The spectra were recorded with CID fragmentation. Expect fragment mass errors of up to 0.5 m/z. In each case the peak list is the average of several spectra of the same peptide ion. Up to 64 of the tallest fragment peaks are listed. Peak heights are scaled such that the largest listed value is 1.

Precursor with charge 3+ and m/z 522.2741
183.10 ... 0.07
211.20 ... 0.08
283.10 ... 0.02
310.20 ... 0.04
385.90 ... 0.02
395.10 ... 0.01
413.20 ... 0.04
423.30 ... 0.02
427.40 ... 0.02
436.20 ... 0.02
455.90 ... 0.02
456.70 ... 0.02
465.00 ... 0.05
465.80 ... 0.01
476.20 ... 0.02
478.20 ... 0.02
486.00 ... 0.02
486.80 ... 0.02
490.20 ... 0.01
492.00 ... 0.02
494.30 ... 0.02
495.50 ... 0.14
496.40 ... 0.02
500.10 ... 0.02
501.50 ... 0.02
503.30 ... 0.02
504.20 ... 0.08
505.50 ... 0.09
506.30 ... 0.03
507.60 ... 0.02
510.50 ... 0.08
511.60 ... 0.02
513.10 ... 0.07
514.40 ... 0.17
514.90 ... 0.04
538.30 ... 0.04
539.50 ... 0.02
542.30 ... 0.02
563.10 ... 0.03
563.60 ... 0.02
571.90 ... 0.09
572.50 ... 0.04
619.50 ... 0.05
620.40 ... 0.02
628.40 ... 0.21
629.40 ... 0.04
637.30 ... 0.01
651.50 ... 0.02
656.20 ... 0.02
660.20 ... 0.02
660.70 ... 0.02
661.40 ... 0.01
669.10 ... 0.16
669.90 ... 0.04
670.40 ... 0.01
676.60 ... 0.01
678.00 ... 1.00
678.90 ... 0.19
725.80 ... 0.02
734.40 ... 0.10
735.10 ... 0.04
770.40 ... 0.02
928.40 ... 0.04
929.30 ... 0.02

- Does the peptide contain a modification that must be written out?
  No, nothing to report.

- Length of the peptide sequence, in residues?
  The peptide has 14 residues.

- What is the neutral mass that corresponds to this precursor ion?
  A neutral mass of 1563.800 Da follows from (m/z − 1.00728) × 3.

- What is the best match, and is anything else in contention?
  PIVLDVGTNNETHR, confident, 99%

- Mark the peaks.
  183.10 a2, 211.20 b2, 310.20 b3, 413.20 y3, 436.20 y7++, 503.30 b10-H2O++, 505.50 y9-H2O++, 514.40 y9++, 538.30 b5, 571.90 y10++, 628.40 y11++, 656.20 y5, 669.10 y12-H2O++, 678.00 y12++, 734.40 y13++, 770.40 y6, 928.40 y8, 929.30 y8 M+1

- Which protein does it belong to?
  NAD-dependent malic enzyme (mae2, P40375), residues 194 to 207.

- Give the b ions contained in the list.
  b2, b3 and b5.

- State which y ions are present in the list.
  y3, y5, y6, y7, y8, y9, y10, y11, y12 and y13.